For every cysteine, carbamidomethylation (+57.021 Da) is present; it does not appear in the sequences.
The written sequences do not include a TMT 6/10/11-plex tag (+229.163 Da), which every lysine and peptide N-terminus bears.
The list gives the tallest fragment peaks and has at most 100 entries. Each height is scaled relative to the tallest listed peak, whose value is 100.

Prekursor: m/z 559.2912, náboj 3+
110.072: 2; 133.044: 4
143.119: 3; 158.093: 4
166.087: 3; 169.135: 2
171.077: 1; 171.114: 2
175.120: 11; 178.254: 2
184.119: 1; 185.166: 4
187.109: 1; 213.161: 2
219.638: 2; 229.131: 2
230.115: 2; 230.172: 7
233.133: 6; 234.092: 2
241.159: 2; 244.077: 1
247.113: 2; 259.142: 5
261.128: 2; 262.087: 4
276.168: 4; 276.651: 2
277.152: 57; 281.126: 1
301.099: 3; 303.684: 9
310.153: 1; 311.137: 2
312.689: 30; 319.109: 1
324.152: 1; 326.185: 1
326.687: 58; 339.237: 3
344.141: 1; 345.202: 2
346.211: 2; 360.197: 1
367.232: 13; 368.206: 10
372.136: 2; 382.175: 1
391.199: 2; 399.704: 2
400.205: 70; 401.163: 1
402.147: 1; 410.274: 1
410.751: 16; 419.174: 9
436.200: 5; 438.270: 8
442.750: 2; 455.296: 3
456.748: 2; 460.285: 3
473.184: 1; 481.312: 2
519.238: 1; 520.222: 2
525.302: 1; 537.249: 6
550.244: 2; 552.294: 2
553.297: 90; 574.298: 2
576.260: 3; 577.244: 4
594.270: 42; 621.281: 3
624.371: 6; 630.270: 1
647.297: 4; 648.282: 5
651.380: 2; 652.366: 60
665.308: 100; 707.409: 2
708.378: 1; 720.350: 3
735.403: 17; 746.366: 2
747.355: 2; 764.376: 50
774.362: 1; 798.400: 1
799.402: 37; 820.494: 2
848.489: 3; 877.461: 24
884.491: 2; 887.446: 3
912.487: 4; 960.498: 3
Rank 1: HADVM[+15.9949]IVAGTCTR (99%)
Modifications: oxidation on M5
Monoisotopic mass: 1674.8385 Da
Share of listed intensity explained: 85%
Bond coverage: 12 of 12
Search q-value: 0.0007
Source protein: NADH-quinone oxidoreductase subunit B (nuoB, B8FRK6)
Protein's organism: Desulfitobacterium hafniense
Residues whose order the peaks leave open: none
Peak identities: 110.072 (imm(H)); 133.044 (imm(C(cam))); 143.119 (int(VA-CO)); 158.093 (y1-NH3); 171.114 (int(VA)); 175.120 (y1); 184.119 (b1²⁺); 185.166 (int(IV-CO)); 213.161 (int(IV)); 219.638 (b2²⁺); 230.115 (int(AGT)); 230.172 (tag ion); 233.133 (int(M[+15.9949]I-CO)); 234.092 (int(TC-CO)); 244.077 (int(TC-H2O)); 247.113 (int(VM[+15.9949])); 259.142 (y2-NH3); 261.128 (int(M[+15.9949]I)); 262.087 (int(TC)); 276.168 (y2); 277.152 (b3²⁺); 301.099 (int(GTC-H2O)); 319.109 (int(GTC)); 324.152 (y6-H2O²⁺); 326.687 (b4²⁺); 339.237 (a1); 360.197 (int(VM[+15.9949]I)); 367.232 (b1); 391.199 (b5-H2O²⁺); 400.205 (b5²⁺); 410.274 (a2); 419.174 (y3-NH3); 436.200 (y3); 438.270 (b2); 456.748 (b6²⁺); 519.238 (y4-H2O); 520.222 (y4-NH3); 525.302 (a3); 537.249 (y4); 553.297 (b3); 576.260 (y5-H2O); 577.244 (y5-NH3); 594.270 (y5); 624.371 (a4); 647.297 (y6-H2O); 648.282 (y6-NH3); 652.366 (b4); 665.308 (y6); 735.403 (b5-CH4SO); 746.366 (y7-H2O); 747.355 (y7-NH3); 764.376 (y7); 799.402 (b5); 848.489 (b6-CH4SO); 877.461 (y8); 884.491 (a6); 912.487 (b6); 960.498 (y9-CH4SO)

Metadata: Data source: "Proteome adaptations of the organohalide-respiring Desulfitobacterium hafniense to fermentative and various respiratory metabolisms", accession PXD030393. Organism of origin: Desulfitobacterium hafniense DCB-2. Sample details: strain: DCB-2; material: cells; extract: OFF-Gel peptide fraction; fraction: 10. Enzyme: trypsin. Mass spectrometer: Orbitrap Fusion Lumos. Fragmentation method: HCD.